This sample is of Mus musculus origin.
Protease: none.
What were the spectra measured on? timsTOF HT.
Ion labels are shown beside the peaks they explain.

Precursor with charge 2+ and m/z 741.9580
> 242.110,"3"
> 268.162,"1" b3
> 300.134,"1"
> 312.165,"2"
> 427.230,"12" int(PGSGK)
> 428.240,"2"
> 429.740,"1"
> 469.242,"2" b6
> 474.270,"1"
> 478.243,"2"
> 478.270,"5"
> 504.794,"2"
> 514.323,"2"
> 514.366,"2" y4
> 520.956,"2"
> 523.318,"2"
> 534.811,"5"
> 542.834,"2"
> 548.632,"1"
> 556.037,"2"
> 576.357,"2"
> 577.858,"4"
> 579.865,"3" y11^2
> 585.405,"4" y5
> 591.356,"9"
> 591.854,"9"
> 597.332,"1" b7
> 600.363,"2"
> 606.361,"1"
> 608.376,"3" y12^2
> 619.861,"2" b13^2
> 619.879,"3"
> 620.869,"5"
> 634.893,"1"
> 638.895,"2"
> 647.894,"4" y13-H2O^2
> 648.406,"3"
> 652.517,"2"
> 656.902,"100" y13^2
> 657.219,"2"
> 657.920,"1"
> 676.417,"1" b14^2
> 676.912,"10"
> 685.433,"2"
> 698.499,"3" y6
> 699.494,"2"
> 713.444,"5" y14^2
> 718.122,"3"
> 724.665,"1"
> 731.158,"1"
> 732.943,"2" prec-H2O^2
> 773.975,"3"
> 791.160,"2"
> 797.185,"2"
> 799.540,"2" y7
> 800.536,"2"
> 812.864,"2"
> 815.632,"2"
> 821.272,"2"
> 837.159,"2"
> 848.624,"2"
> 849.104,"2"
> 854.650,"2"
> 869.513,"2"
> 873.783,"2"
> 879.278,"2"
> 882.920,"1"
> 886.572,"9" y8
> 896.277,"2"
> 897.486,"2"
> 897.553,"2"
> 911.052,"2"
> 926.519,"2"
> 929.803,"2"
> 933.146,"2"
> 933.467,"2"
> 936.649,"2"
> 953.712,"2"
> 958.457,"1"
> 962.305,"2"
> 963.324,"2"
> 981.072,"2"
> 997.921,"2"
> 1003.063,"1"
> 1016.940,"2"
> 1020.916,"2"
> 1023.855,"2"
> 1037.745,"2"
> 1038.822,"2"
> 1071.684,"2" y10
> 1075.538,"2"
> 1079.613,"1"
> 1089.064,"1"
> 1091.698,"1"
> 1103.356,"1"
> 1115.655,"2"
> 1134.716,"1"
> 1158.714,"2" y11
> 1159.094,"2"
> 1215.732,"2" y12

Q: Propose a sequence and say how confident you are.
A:
- GLPGSGKSTLARLIL: very strong

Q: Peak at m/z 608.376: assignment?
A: The peak at m/z 608.376 belongs to y12^2, i.e. the last 12 residues (GSGKSTLARLIL), charge 2+.

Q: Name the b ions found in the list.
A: b3, b6, b7, b13 and b14.

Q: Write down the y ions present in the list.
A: y4, y5, y6, y7, y8, y10, y11, y12, y13 and y14.

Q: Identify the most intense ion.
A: The annotation at m/z 656.902 is y13^2, which stands for the last 13 residues (PGSGKSTLARLIL), charge 2+.